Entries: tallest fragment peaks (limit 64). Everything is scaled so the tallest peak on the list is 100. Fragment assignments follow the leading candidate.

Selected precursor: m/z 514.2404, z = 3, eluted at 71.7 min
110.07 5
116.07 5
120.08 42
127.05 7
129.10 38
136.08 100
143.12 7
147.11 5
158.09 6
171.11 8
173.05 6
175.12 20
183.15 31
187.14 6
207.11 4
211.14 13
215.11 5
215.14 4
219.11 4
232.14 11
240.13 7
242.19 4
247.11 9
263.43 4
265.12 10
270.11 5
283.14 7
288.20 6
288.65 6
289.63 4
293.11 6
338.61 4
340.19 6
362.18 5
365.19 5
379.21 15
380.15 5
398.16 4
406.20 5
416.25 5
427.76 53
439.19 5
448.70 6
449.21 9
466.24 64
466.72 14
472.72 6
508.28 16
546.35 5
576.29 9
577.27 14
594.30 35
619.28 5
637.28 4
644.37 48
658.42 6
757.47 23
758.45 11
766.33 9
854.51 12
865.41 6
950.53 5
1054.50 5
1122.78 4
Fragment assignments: 175.12 = y1 +R; 232.14 = y2 +G; 379.21 = y3 +F; 466.24 = y4 +S; 594.30 = y5 +Q; 637.28 = b5; 158.09 = y1-NH3; 215.11 = y2-NH3; 362.18 = y3-NH3; 449.21 = y4-NH3; 576.29 = y5-H2O; 577.27 = y5-NH3; 288.65 = y5-H2O²⁺; 240.13 = b2-H2O; 766.33 = b6-H2O; 265.12 = int. YE-CO; 293.11 = int. YE; 439.19 = int. FYQ; 120.08 = imm(F); 136.08 = imm(Y)
Proposed sequence: EKYESFYQSFGR
Reliability: 0.99
Close rivals: none
Modified residues: none
Precursor error: -0.0 ppm
Share of listed intensity explained: 47%
Backbone bonds with an ion: 6 of 11
Protein match: Chaperone protein HtpG (htpG, A0ABN3ZK14)
Species: Bacillus atrophaeus
Precursor neutral mass: 1539.699 Da
Residues the ladder does not order: E1-S5, F6-Y7

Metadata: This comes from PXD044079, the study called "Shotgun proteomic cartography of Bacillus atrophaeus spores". Sample organism: Bacillus atrophaeus ATCC 9372. The enzyme used for digestion was trypsin. Spectra were acquired on Q Exactive HF.